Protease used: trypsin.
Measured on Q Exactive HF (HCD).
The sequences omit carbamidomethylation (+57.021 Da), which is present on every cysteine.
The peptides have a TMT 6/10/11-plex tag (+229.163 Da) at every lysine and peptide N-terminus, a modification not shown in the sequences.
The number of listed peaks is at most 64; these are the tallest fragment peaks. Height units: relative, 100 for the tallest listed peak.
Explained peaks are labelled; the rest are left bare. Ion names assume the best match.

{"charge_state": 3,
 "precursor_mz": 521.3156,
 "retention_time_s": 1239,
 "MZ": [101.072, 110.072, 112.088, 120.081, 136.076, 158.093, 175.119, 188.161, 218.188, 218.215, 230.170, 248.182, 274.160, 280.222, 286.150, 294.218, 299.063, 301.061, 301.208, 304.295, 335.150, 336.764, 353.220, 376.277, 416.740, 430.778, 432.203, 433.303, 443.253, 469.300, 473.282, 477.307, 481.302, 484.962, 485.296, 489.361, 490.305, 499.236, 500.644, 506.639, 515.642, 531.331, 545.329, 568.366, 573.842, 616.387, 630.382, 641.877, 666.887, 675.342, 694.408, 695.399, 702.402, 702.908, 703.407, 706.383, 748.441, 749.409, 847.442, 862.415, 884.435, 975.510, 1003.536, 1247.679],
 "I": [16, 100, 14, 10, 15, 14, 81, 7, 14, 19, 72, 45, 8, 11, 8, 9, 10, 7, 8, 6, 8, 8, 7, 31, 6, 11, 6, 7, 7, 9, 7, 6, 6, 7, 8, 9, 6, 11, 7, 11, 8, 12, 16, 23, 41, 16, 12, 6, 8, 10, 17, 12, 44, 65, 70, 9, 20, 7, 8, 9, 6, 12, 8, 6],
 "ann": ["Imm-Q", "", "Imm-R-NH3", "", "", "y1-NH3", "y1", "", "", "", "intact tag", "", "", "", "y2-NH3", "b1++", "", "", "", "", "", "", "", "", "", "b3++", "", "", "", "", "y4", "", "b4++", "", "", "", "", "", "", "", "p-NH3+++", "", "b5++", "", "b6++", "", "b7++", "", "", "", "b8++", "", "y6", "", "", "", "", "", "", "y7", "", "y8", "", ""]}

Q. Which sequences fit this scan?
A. KICTQGLQR (prob. 99%)

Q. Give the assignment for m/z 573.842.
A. The signal at m/z 573.842 corresponds to b6++, namely the first 6 residues (KICTQG), charge 2+.

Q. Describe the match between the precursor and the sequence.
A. The error is +4.7 ppm, given a calculated m/z of 521.3131.